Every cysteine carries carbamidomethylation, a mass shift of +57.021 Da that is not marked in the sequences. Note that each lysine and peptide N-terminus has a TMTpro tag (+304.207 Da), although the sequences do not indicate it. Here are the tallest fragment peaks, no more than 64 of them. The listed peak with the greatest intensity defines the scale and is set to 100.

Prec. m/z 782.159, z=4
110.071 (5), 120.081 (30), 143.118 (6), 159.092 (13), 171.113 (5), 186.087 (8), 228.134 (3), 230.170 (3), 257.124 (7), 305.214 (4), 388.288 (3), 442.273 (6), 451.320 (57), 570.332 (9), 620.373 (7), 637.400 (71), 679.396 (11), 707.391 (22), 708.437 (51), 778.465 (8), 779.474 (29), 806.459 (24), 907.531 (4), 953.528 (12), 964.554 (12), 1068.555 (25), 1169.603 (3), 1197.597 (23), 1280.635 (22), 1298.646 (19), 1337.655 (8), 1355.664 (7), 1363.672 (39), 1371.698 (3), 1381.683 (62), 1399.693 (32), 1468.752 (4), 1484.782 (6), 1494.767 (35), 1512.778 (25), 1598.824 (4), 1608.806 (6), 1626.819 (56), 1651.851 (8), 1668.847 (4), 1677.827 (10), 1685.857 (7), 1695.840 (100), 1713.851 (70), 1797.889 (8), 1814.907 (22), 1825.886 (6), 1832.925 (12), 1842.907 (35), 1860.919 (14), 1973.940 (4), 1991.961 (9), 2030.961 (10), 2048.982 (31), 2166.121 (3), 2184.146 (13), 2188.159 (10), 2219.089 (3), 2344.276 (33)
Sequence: HQHVFDETTLNSFMGLGQAAWK, near certain
Chemical formula: C129[13C]14H215N33[15N]4O39S; Theoretical neutral mass: 3124.6050 Da; Share of listed intensity explained: 85%; Source protein: Fumarylacetoacetase (Fah, P25093); Position in protein: 58-79; Observed mass: 3124.607 Da
Fragment annotation: 110.071 [Imm-H], 120.081 [Imm-F], 143.118 [GL-28 internal], 159.092 [Imm-W], 171.113 [GL internal], 186.087 [GQ internal], 228.134 [LN internal], 257.124 [GQA internal], 305.214 [whole tag], 442.273 [b1], 451.320 [y1], 570.332 [b2], 620.373 [y2-17], 637.400 [y2], 679.396 [a3], 707.391 [b3], 708.437 [y3], 778.465 [a4], 779.474 [y4], 806.459 [b4], 907.531 [y5], 953.528 [b5], 964.554 [y6], 1068.555 [b6], 1169.603 [a7], 1197.597 [b7], 1280.635 [b8-18], 1298.646 [b8], 1371.698 [a9], 1381.683 [b9-18], 1399.693 [b9], 1484.782 [a10], 1494.767 [b10-18], 1512.778 [b10], 1598.824 [a11], 1608.806 [b11-18], 1626.819 [b11], 1685.857 [a12], 1695.840 [b12-18], 1713.851 [b12], 1832.925 [a13], 1842.907 [b13-18], 1860.919 [b13], 1973.940 [b14-18], 1991.961 [b14], 2030.961 [b15-18], 2048.982 [b15], 2219.089 [b17]

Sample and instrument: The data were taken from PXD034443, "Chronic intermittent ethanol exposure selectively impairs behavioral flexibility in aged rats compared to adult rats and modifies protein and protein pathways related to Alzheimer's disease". This one is from Rattus norvegicus. Conditions of this sample: material: hippocampus; time: young adult (8 weeks old at start); tmt mix: ethanol gavage and water gavage rats; fraction: 12. Proteins were proteolysed with trypsin. Source instrument: Q Exactive HF.